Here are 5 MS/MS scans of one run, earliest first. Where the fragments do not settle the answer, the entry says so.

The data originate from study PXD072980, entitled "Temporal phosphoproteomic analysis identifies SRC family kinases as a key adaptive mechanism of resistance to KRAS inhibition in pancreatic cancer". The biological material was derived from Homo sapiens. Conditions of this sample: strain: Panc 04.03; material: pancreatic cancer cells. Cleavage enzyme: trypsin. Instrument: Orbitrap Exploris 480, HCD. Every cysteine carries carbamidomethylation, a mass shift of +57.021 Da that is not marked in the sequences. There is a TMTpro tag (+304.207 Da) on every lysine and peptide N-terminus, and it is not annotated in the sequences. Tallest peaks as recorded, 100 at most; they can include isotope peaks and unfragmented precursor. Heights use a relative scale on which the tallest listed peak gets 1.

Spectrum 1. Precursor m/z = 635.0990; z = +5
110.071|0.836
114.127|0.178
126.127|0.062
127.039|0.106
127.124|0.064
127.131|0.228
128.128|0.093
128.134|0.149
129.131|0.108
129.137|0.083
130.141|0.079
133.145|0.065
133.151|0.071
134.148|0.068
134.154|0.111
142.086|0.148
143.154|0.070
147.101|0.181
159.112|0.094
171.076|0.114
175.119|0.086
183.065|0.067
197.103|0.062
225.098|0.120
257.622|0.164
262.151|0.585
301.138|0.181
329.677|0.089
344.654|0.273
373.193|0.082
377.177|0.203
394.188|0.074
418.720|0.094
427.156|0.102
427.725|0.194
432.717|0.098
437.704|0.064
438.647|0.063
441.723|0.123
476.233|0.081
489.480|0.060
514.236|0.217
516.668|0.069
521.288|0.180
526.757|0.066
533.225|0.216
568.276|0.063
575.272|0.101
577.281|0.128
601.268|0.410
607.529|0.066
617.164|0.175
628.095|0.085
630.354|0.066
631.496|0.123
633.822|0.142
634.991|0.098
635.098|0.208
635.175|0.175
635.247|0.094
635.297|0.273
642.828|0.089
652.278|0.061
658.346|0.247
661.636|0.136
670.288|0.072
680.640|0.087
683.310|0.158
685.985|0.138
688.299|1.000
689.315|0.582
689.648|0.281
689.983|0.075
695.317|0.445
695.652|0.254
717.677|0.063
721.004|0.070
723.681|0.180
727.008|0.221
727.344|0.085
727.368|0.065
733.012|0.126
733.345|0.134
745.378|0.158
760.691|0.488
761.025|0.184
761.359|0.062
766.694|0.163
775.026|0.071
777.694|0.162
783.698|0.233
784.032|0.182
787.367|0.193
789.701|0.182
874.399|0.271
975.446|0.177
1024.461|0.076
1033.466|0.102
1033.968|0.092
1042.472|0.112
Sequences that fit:
1. SEHSHSTTLPRDY[Phospho]STLTSVSSHDSR (moderate)
2. SEHSHSTTLPRDYS[Phospho]TLTSVSSHDSR (very low)
3. SEHSHSTTLPRDYST[Phospho]LTSVSSHDSR (very low)
The peaks do not settle the modification site.
From protein: Integrin beta-4 (ITGB4, P16144)
Explained peaks (top candidate): imm. H 110.071 | reporter 126.127 | reporter 127.124 | reporter 127.131 | reporter 128.128 | reporter 128.134 | reporter 129.131 | reporter 129.137 | reporter 130.141 | reporter 133.145 | reporter 133.151 | reporter 134.148 | reporter 134.154 | y1 175.119 | int(HS-CO) 197.103 | int(HS) 225.098 | y4++ 257.622 | y2 262.151 | y5++ 301.138 | b3++ 329.677 | y6++ 344.654 | b4++ 373.193 | y3 377.177 | y7++ 394.188 | int(SSHD) 427.156 | b5-H2O++ 432.717 | y8++ 437.704 | b5++ 441.723 | b6-H2O++ 476.233 | y4 514.236 | b2 521.288 | b7-H2O++ 526.757 | b8-H2O++ 577.281 | y5 601.268 | a3 630.354 | prec-H2O^5 631.496 | prec^5 635.098 | prec^5 isotope 635.297 | b9++ 642.828 | b3 658.346 | b14+++ 661.636 | y6-H2O 670.288 | y6 688.299 | b15+++ 695.317 | b15+++ isotope 695.652 | b4-H2O 727.368 | b16+++ 733.012 | b16+++ isotope 733.345 | b4 745.378 | b17+++ 766.694 | y7 787.367 | y8 874.399 | y9 975.446 | b15-H2O++ 1033.466 | b15-H2O++ isotope 1033.968 | b15++ 1042.472

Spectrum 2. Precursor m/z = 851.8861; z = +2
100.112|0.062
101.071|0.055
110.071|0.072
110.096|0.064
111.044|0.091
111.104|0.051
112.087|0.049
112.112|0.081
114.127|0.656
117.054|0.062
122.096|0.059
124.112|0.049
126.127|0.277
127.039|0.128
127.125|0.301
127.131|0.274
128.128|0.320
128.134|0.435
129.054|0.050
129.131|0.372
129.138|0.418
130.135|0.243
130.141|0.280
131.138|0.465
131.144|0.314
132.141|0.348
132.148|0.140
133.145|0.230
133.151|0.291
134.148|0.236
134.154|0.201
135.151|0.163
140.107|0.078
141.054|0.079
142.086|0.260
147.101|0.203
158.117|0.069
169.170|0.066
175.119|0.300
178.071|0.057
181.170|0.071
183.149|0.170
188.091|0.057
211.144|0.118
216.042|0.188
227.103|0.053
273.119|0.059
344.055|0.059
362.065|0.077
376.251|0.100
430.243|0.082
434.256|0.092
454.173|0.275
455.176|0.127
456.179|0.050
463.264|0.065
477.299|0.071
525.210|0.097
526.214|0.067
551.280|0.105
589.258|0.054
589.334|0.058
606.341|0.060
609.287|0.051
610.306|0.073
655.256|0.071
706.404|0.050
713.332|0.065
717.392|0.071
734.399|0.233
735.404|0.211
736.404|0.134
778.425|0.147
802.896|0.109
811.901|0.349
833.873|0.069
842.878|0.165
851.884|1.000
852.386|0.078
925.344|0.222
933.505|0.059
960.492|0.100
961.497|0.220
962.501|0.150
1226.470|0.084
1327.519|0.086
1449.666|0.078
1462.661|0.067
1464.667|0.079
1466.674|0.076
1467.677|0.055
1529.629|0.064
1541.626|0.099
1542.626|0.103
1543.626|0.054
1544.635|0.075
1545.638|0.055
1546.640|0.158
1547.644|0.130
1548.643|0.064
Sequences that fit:
1. ATSVDY[Phospho]SSFADR (very high)
Monoisotopic mass: 1701.7572 Da; From protein: Isoform 2 of C2 domain-containing protein 5 (C2CD5, Q86YS7-2)
Explained peaks: imm. R-NH3 112.087 | reporter 126.127 | reporter 127.125 | reporter 127.131 | reporter 128.128 | reporter 128.134 | reporter 129.131 | reporter 129.138 | reporter 130.135 | reporter 130.141 | reporter 131.138 | reporter 131.144 | reporter 132.141 | reporter 132.148 | reporter 133.145 | reporter 133.151 | reporter 134.148 | reporter 134.154 | reporter 135.151 | y1 175.119 | imm. Y(ph) 216.042 | y2-NH3 273.119 | b1 376.251 | y7-H2O++ 454.173 | b2 477.299 | y11-H2O++ 655.256 | b5 778.425 | prec-H3PO4++ 802.896 | prec-H2O++ 842.878 | prec++ 851.884 | prec++ isotope 852.386 | y7 925.344 | y10 1226.470 | y11 1327.519

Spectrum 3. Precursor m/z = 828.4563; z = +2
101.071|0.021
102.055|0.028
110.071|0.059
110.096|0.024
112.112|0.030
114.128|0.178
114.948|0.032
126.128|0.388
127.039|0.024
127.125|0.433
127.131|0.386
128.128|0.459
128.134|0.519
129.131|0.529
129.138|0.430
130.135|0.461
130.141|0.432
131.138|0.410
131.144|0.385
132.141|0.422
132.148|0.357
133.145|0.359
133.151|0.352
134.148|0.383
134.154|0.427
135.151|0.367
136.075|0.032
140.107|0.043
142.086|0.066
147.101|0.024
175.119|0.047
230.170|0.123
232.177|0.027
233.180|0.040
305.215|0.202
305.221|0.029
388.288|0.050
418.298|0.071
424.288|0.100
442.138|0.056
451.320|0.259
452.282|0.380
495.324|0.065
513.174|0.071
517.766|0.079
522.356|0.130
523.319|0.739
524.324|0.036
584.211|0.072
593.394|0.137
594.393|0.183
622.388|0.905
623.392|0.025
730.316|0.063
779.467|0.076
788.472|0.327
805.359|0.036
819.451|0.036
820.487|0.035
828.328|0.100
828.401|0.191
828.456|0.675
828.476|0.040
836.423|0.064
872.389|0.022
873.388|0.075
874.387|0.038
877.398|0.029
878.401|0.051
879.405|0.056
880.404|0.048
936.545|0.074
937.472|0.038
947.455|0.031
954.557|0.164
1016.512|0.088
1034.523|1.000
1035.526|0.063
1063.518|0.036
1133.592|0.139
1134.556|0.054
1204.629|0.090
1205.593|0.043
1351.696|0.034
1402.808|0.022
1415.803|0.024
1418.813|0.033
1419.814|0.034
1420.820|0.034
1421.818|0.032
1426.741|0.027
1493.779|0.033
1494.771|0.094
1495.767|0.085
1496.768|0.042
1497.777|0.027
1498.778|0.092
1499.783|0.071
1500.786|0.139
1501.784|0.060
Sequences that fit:
1. FAVPTY[Phospho]AAK (very high)
Monoisotopic mass: 1654.8981 Da; From protein: Disintegrin and metalloproteinase domain-containing protein 9 (ADAM9, Q13443)
Explained peaks: reporter 126.128 | reporter 127.125 | reporter 127.131 | reporter 128.128 | reporter 128.134 | reporter 129.131 | reporter 129.138 | reporter 130.135 | reporter 130.141 | reporter 131.138 | reporter 131.144 | reporter 132.141 | reporter 132.148 | reporter 133.145 | reporter 133.151 | reporter 134.148 | reporter 134.154 | reporter 135.151 | imm. Y 136.075 | tag ion 305.215 | a1 424.288 | int(PTY[Phospho]) 442.138 | y1 451.320 | b1 452.282 | a2 495.324 | int(PTY[Phospho]A) 513.174 | y6++ 517.766 | y2 522.356 | b2 523.319 | b2 isotope 524.324 | int(PTY[Phospho]AA) 584.211 | y3 593.394 | a3 594.393 | b3 622.388 | b3 isotope 623.392 | prec-H3PO4++ 779.467 | prec-H2O++ 819.451 | b5 820.487 | prec++ 828.456 | y4 836.423 | y5 937.472 | y6-H2O 1016.512 | y6 1034.523 | a6 1035.526 | b6 1063.518 | y7 1133.592 | b7 1134.556 | y8 1204.629 | b8 1205.593

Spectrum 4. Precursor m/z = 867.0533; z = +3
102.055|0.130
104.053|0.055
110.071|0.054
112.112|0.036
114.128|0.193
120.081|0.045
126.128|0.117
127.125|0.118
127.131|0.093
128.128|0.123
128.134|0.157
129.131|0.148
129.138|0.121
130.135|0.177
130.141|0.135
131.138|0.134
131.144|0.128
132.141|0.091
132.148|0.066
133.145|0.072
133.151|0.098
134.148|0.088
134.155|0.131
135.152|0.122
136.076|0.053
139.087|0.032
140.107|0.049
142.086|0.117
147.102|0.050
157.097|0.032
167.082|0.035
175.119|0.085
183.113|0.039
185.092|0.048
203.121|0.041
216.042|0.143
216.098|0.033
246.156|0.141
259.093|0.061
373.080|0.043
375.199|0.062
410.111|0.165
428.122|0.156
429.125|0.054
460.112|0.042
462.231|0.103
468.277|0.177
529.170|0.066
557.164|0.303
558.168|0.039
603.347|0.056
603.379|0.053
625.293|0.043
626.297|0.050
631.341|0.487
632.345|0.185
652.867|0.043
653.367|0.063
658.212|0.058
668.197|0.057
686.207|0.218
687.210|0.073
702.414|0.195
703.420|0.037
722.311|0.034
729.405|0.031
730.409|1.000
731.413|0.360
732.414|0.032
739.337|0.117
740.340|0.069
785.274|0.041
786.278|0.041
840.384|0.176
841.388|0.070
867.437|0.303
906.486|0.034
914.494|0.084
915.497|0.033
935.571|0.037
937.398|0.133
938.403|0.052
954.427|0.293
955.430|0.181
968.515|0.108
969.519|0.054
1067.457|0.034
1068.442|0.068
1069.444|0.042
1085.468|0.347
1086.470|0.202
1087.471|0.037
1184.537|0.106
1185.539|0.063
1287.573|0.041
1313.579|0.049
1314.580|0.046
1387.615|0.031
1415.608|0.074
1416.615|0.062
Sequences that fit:
1. YYVPSY[Phospho]EEVMNTNYSEAR (very high)
Monoisotopic mass: 2598.1310 Da; From protein: Transmembrane protein 51 (TMEM51, Q9NW97)
Explained peaks: imm. E 102.055 | imm. M 104.053 | reporter 126.128 | reporter 127.125 | reporter 127.131 | reporter 128.128 | reporter 128.134 | reporter 129.131 | reporter 129.138 | reporter 130.135 | reporter 130.141 | reporter 131.138 | reporter 131.144 | reporter 132.141 | reporter 132.148 | reporter 133.145 | reporter 133.151 | reporter 134.148 | reporter 134.155 | reporter 135.152 | imm. Y 136.076 | int(PS-CO) 157.097 | int(PS-H2O) 167.082 | y1 175.119 | int(PS) 185.092 | imm. Y(ph) 216.042 | int(NT) 216.098 | y2 246.156 | int(EE) 259.093 | int(Y[Phospho]E) 373.080 | y3 375.199 | int(PSY[Phospho]-H2O) 410.111 | int(PSY[Phospho]) 428.122 | int(PSY[Phospho]) isotope 429.125 | int(SY[Phospho]E) 460.112 | y4 462.231 | b1 468.277 | int(PSY[Phospho]E) 557.164 | int(PSY[Phospho]E) isotope 558.168 | a2 603.347 | y5 625.293 | b2 631.341 | b2 isotope 632.345 | int(PSY[Phospho]EE) 686.207 | int(PSY[Phospho]EE) isotope 687.210 | a3 702.414 | a3 isotope 703.420 | y6-NH3 722.311 | b3 730.409 | b3 isotope 731.413 | b3 2nd isotope 732.414 | y6 739.337 | y6 isotope 740.340 | int(PSY[Phospho]EEV) 785.274 | int(PSY[Phospho]EEV) isotope 786.278 | y7 840.384 | y7 isotope 841.388 | b5 914.494 | b5 isotope 915.497 | y8-NH3 937.398 | y8-NH3 isotope 938.403 | y8 954.427 | y8 isotope 955.430 | y9-H2O 1067.457 | y9-NH3 1068.442 | y9-NH3 isotope 1069.444 | y9 1085.468 | y9 isotope 1086.470 | y9 2nd isotope 1087.471 | y10 1184.537 | y10 isotope 1185.539 | y11 1313.579 | y11 isotope 1314.580 | a8 1387.615 | b8 1415.608 | b8 isotope 1416.615

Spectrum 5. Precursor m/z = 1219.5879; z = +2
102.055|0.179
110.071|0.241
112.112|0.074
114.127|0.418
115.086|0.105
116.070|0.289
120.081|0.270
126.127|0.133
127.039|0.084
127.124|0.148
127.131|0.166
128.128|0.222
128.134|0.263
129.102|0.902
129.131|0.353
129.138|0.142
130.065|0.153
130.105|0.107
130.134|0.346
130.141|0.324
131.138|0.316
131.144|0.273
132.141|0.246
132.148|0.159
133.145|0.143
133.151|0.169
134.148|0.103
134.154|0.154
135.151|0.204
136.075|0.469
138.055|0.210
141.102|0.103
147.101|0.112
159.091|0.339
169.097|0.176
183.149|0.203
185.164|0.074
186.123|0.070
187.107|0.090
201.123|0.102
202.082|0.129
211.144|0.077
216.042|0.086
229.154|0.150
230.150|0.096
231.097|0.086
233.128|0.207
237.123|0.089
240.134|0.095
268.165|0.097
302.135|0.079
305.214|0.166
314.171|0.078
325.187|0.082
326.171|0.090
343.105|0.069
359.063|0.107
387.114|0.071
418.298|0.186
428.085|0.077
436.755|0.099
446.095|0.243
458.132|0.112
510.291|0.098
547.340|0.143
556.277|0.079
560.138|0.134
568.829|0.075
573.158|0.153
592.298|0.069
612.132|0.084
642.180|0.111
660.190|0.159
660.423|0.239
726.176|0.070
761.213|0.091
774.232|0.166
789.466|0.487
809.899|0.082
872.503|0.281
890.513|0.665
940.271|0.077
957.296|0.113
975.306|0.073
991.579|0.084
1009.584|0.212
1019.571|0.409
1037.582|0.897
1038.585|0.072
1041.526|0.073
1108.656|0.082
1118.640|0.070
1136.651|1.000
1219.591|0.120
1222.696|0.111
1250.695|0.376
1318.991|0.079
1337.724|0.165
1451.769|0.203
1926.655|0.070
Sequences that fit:
1. LELETFVNSNSDY[Phospho]VDVLP (low)
2. LELETFVNSNS[Phospho]DYVDVLP (low)
The peaks do not settle the modification site.
From protein: SH2 domain-containing protein 1B (SH2D1B, O14796)
Explained peaks (top candidate): imm. E 102.055 | y1 116.070 | imm. F 120.081 | reporter 126.127 | reporter 127.124 | reporter 127.131 | reporter 128.128 | reporter 128.134 | reporter 129.131 | reporter 129.138 | reporter 130.134 | reporter 130.141 | reporter 131.138 | reporter 131.144 | reporter 132.141 | reporter 132.148 | reporter 133.145 | reporter 133.151 | reporter 134.148 | reporter 134.154 | reporter 135.151 | imm. Y 136.075 | int(NS) 202.082 | y2-H2O 211.144 | imm. Y(ph) 216.042 | y2 229.154 | int(ET) 231.097 | tag ion 305.214 | int(VDV) 314.171 | int(Y[Phospho]V) 343.105 | int(DY[Phospho]) 359.063 | b1 418.298 | int(SDY[Phospho]-H2O) 428.085 | int(SDY[Phospho]) 446.095 | int(DY[Phospho]V) 458.132 | b2 547.340 | int(NSDY[Phospho]) 560.138 | int(DY[Phospho]VD) 573.158 | b3 660.423 | b4 789.466 | b5-H2O 872.503 | b5 890.513 | a6 1009.584 | b6-H2O 1019.571 | b6 1037.582 | b6 isotope 1038.585 | a7 1108.656 | b7-H2O 1118.640 | b7 1136.651 | prec++ 1219.591 | a8 1222.696 | b8 1250.695 | b9 1337.724 | b10 1451.769